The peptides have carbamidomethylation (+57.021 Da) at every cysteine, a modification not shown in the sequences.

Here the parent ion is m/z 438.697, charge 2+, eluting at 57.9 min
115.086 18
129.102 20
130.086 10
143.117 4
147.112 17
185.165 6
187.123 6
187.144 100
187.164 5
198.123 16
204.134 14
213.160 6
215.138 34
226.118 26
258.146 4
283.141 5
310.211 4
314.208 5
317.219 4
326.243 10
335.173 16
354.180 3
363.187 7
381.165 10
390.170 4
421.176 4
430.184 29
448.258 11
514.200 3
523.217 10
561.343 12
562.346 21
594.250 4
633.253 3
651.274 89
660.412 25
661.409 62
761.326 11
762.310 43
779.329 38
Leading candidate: PQGACSEK (confidence 0.99)
Modified residues: only the fixed ones | Formula: C34H57N11O14S | Matched intensity: 49% | Cleavages seen: 6 of 7 | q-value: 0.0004 | Species: Homo sapiens | Stretches of unproven order: S6-E7
Peak identities: y1-H2O = 129.10, y1-NH3 = 130.09, y1 = 147.11, a2 = 198.12, b2 = 226.12, y2-H2O = 258.15, b3 = 283.14, b4 = 354.18, y3 = 363.19, y7-H2O^2 = 381.17, y7^2 = 390.17, prec-NH3^2 = 430.18, b5 = 514.20, y4 = 523.22, y5 = 594.25, y6 = 651.27, y7-H2O = 761.33, y7-NH3 = 762.31, y7 = 779.33

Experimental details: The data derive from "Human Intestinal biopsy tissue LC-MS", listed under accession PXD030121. The analysed material came from Homo sapiens. Conditions of this sample: material: colon biopsy tissue; clinical group: severe ulcerative colitis; treatment: none (no infliximab history). The protein sample was treated with trypsin for digestion. The mass spectrometer used was Orbitrap Exploris 480, with HCD as the fragmentation method.